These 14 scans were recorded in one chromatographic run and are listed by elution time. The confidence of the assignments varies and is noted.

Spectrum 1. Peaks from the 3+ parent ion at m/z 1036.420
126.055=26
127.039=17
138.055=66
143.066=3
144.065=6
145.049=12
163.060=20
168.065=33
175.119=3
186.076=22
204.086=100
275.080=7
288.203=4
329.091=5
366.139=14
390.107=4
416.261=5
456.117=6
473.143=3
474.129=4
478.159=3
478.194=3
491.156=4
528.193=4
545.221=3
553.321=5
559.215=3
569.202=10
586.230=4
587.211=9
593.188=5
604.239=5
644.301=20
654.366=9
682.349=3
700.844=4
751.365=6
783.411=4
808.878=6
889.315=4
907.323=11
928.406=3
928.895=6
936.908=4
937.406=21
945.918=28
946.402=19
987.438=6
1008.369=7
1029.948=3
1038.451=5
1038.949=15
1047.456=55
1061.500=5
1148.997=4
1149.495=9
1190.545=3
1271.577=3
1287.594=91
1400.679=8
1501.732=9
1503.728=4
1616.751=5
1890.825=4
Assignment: C[Carbamidomethyl]N[Glycan:HexNAc2Hex5]DTIPEDYETHQLR
Estimated confidence: 0.90
Explained intensity: 71%
Protein's organism: Homo sapiens
Assigned peaks: 175.12 y1, 288.20 y2, 416.26 y3, 553.32 y4, 654.37 y5, 783.41 y6, 1061.50 y8, 1190.55 y9, 1287.59 y10, 644.30 y10 2+, 1400.68 y11, 700.84 y11 2+, 1501.73 y12, 751.37 y12 2+, 1616.75 y13, 808.88 y13 2+, 275.08 b2, 390.11 b3, 491.16 b4, 604.24 b5, 473.14 b4-H2O, 474.13 b4-NH3, 586.23 b5-H2O, 587.21 b5-NH3, 138.06 oxonium HexNAc fragment, 144.07 oxonium HexNAc fragment, 168.07 oxonium HexNAc-2H2O, 186.08 oxonium HexNAc-H2O, 204.09 oxonium HexNAc, 366.14 oxonium HexHexNAc, 528.19 oxonium Hex2HexNAc, 945.92 Y0 2+, 1047.46 Y1 2+, 1149.00 Y2 2+, 1890.83 Y0, 1149.50 Y2 2+ iso1

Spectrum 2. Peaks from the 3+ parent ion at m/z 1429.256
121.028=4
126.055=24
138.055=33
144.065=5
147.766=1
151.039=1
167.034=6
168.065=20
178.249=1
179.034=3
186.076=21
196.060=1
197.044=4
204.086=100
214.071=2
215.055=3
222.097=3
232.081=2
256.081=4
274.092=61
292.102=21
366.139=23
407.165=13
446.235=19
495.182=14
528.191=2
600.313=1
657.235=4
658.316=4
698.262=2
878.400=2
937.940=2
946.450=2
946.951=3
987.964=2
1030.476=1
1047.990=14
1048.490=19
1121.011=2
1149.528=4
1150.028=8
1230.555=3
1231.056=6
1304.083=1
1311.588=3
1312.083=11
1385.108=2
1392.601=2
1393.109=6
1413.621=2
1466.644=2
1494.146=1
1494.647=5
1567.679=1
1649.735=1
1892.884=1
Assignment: TVYVHAN[Glycan:HexNAc5Hex4Fuc1NeuAc2]QTGYPDPSSR selected as M+2
Estimated confidence: 0.90
Explained intensity: 78%
Protein's organism: Homo sapiens
Assigned peaks: 446.24 y4, 658.32 y6, 878.40 y8, 600.31 b5, 138.06 oxonium HexNAc fragment, 144.07 oxonium HexNAc fragment, 168.07 oxonium HexNAc-2H2O, 186.08 oxonium HexNAc-H2O, 204.09 oxonium HexNAc, 274.09 oxonium NeuAc-H2O, 292.10 oxonium NeuAc, 366.14 oxonium HexHexNAc, 528.19 oxonium Hex2HexNAc, 657.24 oxonium HexHexNAcNeuAc, 946.45 Y0 2+, 1047.99 Y1 2+, 1121.01 Y1+Fuc 2+, 1149.53 Y2 2+, 1230.56 Y3 2+, 1311.59 Y4 2+, 1392.60 Y5 2+, 946.95 Y0 2+ iso1, 1048.49 Y1 2+ iso1, 1150.03 Y2 2+ iso1, 1231.06 Y3 2+ iso1, 1312.08 Y4 2+ iso1, 1393.11 Y5 2+ iso1

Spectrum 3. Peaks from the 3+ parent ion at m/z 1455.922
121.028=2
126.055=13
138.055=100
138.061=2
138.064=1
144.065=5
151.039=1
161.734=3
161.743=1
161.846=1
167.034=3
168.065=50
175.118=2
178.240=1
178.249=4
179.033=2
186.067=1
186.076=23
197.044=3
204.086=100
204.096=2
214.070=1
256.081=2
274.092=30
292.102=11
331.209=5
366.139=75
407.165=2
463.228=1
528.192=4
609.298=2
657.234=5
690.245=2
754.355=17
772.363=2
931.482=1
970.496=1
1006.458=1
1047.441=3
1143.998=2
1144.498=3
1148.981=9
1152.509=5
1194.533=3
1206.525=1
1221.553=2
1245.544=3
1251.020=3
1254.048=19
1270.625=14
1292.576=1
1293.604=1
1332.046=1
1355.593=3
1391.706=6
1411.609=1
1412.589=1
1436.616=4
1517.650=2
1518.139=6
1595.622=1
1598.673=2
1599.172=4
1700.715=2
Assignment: LPHDC[Carbamidomethyl]FQNATNSFYYDVGR, glycosylated (about 2061 Da of glycan, composition uncertain), taking the precursor as the M+1 isotope peak
Estimated confidence: 0.90
Assigned peaks: 175.12 y1, 331.21 y3, 609.30 y5, 772.36 y6, 1006.46 y8, 1221.55 y10, 1292.58 y11, 1047.44 y17 2+, 463.23 b4, 754.36 y6-H2O, 1517.65 y13-NH3, 138.06 oxonium HexNAc fragment, 144.07 oxonium HexNAc fragment, 168.07 oxonium HexNAc-2H2O, 186.08 oxonium HexNAc-H2O, 204.09 oxonium HexNAc, 366.14 oxonium HexHexNAc, 528.19 oxonium Hex2HexNAc, 1152.51 Y0 2+, 1254.05 Y1 2+, 1355.59 Y2 2+, 1436.62 Y3 2+, 1598.67 Y5 2+, 1599.17 Y5 2+ iso1

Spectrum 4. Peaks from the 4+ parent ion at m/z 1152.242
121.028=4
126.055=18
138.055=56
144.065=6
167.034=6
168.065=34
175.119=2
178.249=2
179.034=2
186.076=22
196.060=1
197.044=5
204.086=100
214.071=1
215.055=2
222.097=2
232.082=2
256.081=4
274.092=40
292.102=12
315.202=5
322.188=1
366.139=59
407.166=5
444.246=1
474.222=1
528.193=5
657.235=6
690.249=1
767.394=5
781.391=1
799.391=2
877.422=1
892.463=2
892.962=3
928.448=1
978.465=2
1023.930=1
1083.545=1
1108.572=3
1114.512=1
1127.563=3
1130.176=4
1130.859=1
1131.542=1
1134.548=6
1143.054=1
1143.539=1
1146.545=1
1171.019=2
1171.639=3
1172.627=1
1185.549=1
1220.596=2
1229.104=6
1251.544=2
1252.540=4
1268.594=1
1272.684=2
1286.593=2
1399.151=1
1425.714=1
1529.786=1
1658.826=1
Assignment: ADGTVNQIEGEATPVNLTEPAK with an N-glycan of about 2352 Da, composition not settled
Estimated confidence: 0.90
Assigned peaks: 315.20 y3, 444.25 y4, 799.39 b8, 928.45 b9, 1114.51 b11, 1185.55 b12, 1286.59 b13, 1083.55 y21-NH3 2+, 781.39 b8-H2O, 1268.59 b13-H2O, 138.06 oxonium HexNAc fragment, 144.07 oxonium HexNAc fragment, 168.07 oxonium HexNAc-2H2O, 186.08 oxonium HexNAc-H2O, 204.09 oxonium HexNAc, 274.09 oxonium NeuAc-H2O, 292.10 oxonium NeuAc, 366.14 oxonium HexHexNAc, 528.19 oxonium Hex2HexNAc, 657.24 oxonium HexHexNAcNeuAc, 1127.56 Y0 2+, 1229.10 Y1 2+

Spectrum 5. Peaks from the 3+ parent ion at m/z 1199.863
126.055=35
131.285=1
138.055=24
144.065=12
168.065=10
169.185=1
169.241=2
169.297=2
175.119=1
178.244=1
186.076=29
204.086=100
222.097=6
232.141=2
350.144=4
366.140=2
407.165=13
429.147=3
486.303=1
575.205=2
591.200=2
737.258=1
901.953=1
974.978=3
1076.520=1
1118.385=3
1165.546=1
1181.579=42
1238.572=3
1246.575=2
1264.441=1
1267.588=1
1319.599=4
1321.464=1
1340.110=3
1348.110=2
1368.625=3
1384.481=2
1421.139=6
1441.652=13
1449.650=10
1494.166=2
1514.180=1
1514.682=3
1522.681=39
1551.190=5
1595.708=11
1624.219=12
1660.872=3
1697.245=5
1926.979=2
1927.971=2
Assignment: not identified

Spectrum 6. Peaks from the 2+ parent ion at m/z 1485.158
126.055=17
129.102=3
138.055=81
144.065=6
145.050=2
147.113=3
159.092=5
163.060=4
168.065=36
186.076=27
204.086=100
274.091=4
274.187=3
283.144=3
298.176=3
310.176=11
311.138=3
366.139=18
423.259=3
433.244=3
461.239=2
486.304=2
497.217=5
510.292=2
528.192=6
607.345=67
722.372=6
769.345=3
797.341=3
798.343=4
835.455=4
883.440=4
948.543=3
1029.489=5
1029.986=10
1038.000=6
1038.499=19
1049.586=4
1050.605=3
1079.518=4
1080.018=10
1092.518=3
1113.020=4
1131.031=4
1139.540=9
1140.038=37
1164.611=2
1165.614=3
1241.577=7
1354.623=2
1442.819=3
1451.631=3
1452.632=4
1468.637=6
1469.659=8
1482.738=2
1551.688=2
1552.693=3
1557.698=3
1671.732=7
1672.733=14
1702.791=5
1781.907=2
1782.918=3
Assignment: YFWYHNDTLLDPSLYK with an N-glycan of about 892 Da, composition not settled, taking the precursor as the M+2 isotope peak
Estimated confidence: 0.90
Assigned peaks: 147.11 y1, 310.18 y2, 423.26 y3, 510.29 y4, 607.35 y5, 722.37 y6, 835.46 y7, 948.54 y8, 1049.59 y9, 1164.61 y10, 311.14 b2, 497.22 b3, 797.34 b5, 129.10 y1-H2O, 1451.63 b11-NH3, 283.14 a2, 769.35 a5, 138.06 oxonium HexNAc fragment, 144.07 oxonium HexNAc fragment, 168.07 oxonium HexNAc-2H2O, 186.08 oxonium HexNAc-H2O, 204.09 oxonium HexNAc, 366.14 oxonium HexHexNAc, 528.19 oxonium Hex2HexNAc, 1038.00 Y0 2+, 1139.54 Y1 2+, 298.18 internal-PSL, 461.24 internal-PSLY, 159.09 imm(W), 1452.63 b11-NH3 iso1

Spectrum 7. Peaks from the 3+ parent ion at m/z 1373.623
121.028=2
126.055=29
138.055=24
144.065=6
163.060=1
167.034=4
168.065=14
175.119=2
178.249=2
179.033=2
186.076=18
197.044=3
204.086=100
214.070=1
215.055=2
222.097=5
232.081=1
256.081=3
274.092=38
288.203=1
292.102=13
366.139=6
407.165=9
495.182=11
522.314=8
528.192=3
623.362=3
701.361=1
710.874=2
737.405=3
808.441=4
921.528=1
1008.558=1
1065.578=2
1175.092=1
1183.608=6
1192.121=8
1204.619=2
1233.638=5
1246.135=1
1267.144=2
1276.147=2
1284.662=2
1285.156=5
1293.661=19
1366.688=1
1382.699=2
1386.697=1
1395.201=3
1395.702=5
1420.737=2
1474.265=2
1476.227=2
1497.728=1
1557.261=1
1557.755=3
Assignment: LGLSFNSISAVDN[Glycan:HexNAc4Hex3Fuc1NeuAc1]GSLANTPHLR
Estimated confidence: 0.90
Explained intensity: 73%
Protein's organism: Homo sapiens
Assigned peaks: 175.12 y1, 288.20 y2, 522.31 y4, 623.36 y5, 737.41 y6, 808.44 y7, 921.53 y8, 1008.56 y9, 1065.58 y10, 1204.62 b12, 701.36 b7-H2O, 138.06 oxonium HexNAc fragment, 144.07 oxonium HexNAc fragment, 168.07 oxonium HexNAc-2H2O, 186.08 oxonium HexNAc-H2O, 204.09 oxonium HexNAc, 274.09 oxonium NeuAc-H2O, 292.10 oxonium NeuAc, 366.14 oxonium HexHexNAc, 528.19 oxonium Hex2HexNAc, 1192.12 Y0 2+, 1293.66 Y1 2+, 1366.69 Y1+Fuc 2+, 1395.20 Y2 2+, 1476.23 Y3 2+, 1557.26 Y4 2+, 1395.70 Y2 2+ iso1, 1557.76 Y4 2+ iso1

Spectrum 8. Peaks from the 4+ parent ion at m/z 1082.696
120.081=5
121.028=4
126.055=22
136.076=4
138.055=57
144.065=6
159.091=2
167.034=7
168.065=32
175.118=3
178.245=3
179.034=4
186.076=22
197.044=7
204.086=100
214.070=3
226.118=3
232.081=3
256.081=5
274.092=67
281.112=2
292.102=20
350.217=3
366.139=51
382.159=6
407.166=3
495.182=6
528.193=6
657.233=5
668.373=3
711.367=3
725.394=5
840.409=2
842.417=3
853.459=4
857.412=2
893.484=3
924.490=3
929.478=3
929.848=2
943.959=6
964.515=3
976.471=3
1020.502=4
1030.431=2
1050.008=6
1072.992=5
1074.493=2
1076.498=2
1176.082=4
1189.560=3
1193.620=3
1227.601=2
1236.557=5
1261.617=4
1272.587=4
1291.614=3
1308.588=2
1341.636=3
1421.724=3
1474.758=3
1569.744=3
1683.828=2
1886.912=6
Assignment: LAN[Glycan:HexNAc6Hex7NeuAc1]LTQGEDQYYLR
Estimated confidence: 0.90
Explained intensity: 69%
Protein's organism: Homo sapiens
Assigned peaks: 175.12 y1, 857.41 y6, 1272.59 y10, 138.06 oxonium HexNAc fragment, 144.07 oxonium HexNAc fragment, 168.07 oxonium HexNAc-2H2O, 186.08 oxonium HexNAc-H2O, 204.09 oxonium HexNAc, 274.09 oxonium NeuAc-H2O, 292.10 oxonium NeuAc, 366.14 oxonium HexHexNAc, 528.19 oxonium Hex2HexNAc, 657.23 oxonium HexHexNAcNeuAc, 842.42 Y0 2+, 943.96 Y1 2+, 1683.83 Y0, 1886.91 Y1, 136.08 imm(Y)

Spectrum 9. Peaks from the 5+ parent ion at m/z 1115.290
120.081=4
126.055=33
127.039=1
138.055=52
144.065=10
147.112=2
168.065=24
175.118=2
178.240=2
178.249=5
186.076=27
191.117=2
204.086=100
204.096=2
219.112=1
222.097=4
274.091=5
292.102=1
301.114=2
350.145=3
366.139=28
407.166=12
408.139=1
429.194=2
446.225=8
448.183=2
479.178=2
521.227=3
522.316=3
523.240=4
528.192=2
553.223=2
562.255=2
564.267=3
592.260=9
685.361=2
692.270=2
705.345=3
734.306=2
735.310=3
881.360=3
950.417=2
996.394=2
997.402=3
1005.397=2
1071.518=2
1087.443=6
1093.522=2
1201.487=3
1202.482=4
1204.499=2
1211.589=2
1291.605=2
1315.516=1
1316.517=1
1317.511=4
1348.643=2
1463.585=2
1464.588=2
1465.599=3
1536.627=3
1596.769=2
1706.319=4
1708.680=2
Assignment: unidentified

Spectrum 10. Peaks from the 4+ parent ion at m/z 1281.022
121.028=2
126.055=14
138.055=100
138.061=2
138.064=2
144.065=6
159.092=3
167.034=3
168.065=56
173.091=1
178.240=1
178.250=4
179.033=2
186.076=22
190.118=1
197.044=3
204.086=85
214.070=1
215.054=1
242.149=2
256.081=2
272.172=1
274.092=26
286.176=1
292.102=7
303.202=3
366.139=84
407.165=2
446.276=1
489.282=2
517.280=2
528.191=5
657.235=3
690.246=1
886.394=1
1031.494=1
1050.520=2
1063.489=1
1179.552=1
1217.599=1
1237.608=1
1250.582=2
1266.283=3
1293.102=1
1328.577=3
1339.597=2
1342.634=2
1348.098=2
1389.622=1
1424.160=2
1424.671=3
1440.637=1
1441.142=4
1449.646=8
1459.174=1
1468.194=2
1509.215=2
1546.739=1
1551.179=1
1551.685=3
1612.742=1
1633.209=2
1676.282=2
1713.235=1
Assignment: no reliable match

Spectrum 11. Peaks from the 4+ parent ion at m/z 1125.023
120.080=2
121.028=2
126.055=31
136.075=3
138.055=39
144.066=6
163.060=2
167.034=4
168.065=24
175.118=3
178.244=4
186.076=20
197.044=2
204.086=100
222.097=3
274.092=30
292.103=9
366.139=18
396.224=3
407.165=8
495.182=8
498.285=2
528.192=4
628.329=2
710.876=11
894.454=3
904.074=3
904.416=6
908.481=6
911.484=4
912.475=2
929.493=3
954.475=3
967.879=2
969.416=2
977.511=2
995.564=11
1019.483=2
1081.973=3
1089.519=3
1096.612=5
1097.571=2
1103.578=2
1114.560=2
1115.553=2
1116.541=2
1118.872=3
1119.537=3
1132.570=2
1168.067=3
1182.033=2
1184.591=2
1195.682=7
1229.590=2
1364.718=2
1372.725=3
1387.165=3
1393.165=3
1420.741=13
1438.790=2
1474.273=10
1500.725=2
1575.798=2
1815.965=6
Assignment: unknown

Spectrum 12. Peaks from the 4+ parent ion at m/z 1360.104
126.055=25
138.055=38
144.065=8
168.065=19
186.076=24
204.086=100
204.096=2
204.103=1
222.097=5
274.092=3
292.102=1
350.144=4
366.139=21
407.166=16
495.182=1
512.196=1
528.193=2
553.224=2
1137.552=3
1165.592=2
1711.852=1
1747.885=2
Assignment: no reliable match

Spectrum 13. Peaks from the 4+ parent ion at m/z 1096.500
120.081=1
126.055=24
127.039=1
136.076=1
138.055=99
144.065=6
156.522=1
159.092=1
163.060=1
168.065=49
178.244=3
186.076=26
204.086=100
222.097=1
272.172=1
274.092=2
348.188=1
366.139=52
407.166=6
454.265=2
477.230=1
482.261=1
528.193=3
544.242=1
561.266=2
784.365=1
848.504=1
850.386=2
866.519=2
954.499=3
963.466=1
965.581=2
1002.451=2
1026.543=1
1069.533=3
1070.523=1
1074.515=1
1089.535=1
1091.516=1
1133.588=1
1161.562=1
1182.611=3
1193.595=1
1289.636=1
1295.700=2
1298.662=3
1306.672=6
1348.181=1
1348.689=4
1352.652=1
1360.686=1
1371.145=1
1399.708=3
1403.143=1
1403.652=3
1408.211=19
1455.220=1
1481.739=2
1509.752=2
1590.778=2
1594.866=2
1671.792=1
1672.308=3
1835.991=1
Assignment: AFENVTDLQWLILDHNLLENSK carrying about 1769 Da of N-glycan of unsettled composition, taking the precursor as the M+2 isotope peak
Estimated confidence: 0.90
Assigned peaks: 348.19 y3, 477.23 y4, 954.50 y8, 1069.53 y9, 1182.61 y10, 1295.70 y11, 1594.87 y13, 1835.99 y15, 1026.54 y17 2+, 561.27 b5, 544.24 b5-NH3, 138.06 oxonium HexNAc fragment, 144.07 oxonium HexNAc fragment, 168.07 oxonium HexNAc-2H2O, 186.08 oxonium HexNAc-H2O, 204.09 oxonium HexNAc, 366.14 oxonium HexHexNAc, 528.19 oxonium Hex2HexNAc, 1306.67 Y0 2+, 1408.21 Y1 2+, 1509.75 Y2 2+, 1590.78 Y3 2+, 1671.79 Y4 2+, 120.08 imm(F), 159.09 imm(W)

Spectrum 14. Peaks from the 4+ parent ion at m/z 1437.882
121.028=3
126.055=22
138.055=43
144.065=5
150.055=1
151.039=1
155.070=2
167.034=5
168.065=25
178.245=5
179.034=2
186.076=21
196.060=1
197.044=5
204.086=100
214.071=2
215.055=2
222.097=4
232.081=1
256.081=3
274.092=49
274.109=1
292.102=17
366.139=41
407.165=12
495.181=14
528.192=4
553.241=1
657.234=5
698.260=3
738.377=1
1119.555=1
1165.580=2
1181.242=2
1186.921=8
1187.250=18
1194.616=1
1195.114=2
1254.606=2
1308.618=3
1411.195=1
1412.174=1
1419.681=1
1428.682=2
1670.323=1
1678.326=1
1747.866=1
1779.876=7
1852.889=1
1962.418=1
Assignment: unassigned

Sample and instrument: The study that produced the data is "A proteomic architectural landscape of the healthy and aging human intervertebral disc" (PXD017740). The sample was taken from Homo sapiens. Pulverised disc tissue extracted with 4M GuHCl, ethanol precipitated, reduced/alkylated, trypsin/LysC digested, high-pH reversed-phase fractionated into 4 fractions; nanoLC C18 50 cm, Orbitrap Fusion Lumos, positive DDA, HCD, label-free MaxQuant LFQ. Conditions of this sample: material: intervertebral disc; extract: 4M guanidine hydrochloride extract, tryptic peptides; fraction: high pH reversed-phase fraction 2. Digestion of the proteins employed trypsin. Instrument: Orbitrap Fusion Lumos (fragmentation by HCD).